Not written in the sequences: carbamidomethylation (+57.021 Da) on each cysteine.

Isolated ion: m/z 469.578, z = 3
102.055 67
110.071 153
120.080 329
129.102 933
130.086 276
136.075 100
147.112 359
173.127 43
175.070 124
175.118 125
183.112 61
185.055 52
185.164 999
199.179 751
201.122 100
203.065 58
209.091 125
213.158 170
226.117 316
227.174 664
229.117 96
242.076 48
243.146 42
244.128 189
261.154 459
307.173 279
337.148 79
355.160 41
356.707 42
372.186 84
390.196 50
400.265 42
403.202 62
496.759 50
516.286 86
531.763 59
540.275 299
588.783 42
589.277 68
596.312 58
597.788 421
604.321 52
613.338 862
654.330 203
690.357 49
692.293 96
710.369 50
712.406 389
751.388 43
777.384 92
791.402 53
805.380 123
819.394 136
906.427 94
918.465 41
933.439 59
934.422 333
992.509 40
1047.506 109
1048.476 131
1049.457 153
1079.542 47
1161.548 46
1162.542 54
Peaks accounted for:
147.112,y1 +K
261.154,y2 +N
390.196,y3 +E
992.509,y8
496.759,y8 2+
1079.542,y9 +S
540.275,y9 2+
597.788,y10 2+ +D
654.330,y11 2+ +L
213.158,b2 +VL
129.102,y1-H2O
130.086,y1-NH3
243.146,y2-H2O
244.128,y2-NH3
372.186,y3-H2O
918.465,y7-NH3
531.763,y9-NH3 2+
588.783,y10-H2O 2+
589.277,y10-NH3 2+
185.164,a2
102.055,immonium E
120.080,immonium F
Call: VLDSGFREIENK
Confidence in the match: firm, 99%
Other contenders: none in contention
Chemical formula: C61H99N17O21; Monoisotopic mass: 1405.7201 Da; Backbone bonds with an ion: 7 of 11; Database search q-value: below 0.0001; Protein's organism: Homo sapiens; Precursor neutral mass: 1405.712 Da
Another precursor seems to contribute: IIVPLNNR (2+), giving y1 175.118, b2 227.174, y3 403.202, y4 516.286, y5 613.338, y6 712.406

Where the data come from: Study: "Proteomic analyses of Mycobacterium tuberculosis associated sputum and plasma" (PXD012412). Species in the dataset: Mycobacterium tuberculosis and Homo sapiens. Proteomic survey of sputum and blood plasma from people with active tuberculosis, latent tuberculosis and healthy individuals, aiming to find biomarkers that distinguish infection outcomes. Experimental condition: extract: FASP tryptic digest. Peptides were produced with trypsin as the protease. Instrument used: Q Exactive. Fragmentation used: HCD.